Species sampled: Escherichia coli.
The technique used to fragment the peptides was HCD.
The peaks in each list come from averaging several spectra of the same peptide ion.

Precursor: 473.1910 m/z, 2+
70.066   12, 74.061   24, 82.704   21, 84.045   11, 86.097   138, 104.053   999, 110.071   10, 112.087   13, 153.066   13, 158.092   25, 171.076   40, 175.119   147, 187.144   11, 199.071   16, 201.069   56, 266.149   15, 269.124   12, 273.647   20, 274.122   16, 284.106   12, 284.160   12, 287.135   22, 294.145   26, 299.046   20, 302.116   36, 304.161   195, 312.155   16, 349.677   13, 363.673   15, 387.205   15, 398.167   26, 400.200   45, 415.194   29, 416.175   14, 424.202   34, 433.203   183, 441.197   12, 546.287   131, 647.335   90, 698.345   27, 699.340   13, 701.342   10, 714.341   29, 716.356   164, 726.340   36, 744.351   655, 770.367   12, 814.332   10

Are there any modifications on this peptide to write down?
Yes - phosphorylation on S2.

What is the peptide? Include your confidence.
  MS(+79.97)TIEER | 99%

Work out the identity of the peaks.
- 74.06: imm. T
- 84.05: imm. E-H2O
- 86.10: imm. L/I
- 104.05: imm. M
- 112.09: imm. R-NH3
- 158.09: y1-NH3
- 175.12: y1
- 201.07: b2-H3PO4
- 273.65: y4(2+)
- 287.14: y2-NH3
- 299.05: b2
- 302.12: b3-H3PO4
- 304.16: y2
- 415.19: y3-H2O
- 416.18: y3-NH3
- 424.20: precursor-H3PO4(2+)
- 433.20: y3
- 546.29: y4
- 647.34: y5
- 716.36: y6-H3PO4
- 814.33: y6

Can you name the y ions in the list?
y1, y2, y3, y4, y5 and y6.

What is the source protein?
Acyl carrier protein (acpP, P0A6A8), residues 1 to 7.